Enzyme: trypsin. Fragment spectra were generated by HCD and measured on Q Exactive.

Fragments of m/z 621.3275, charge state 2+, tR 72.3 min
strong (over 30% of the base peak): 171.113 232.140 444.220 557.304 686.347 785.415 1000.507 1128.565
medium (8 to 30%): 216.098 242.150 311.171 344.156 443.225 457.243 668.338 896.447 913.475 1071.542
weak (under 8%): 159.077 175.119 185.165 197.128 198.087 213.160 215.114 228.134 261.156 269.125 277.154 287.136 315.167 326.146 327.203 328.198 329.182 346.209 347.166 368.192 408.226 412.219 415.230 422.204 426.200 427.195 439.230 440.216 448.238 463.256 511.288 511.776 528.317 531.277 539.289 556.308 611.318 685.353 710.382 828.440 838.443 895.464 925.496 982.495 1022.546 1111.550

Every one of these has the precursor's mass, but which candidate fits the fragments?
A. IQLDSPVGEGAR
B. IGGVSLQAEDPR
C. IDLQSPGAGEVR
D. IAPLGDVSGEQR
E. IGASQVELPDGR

Option E: IGASQVELPDGR. How many b and y ions match? 7 for A, 6 for B, 4 for C, 2 for D and 17 for E.

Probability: 99%
What each peak is:
175.119  y(1)
232.140  y(2)
347.166  y(3)
444.220  y(4)
557.304  y(5)
686.347  y(6)
785.415  y(7)
913.475  y(8)
1000.507  y(9)
1071.542  y(10)
1128.565  y(11)
171.113  b(2)
242.150  b(3)
329.182  b(4)
457.243  b(5)
556.308  b(6)
685.353  b(7)
215.114  y(2)-17
427.195  y(4)-17
895.464  y(8)-18
896.447  y(8)-17
448.238  y(8)-18^2
982.495  y(9)-18
311.171  b(4)-18
439.230  b(5)-18
440.216  b(5)-17
528.317  a(6)
159.077  int AS
198.087  int SQ-18
216.098  int SQ
228.134  int QV
269.125  int ASQ-18
287.136  int ASQ
315.167  int SQV
344.156  int GASQ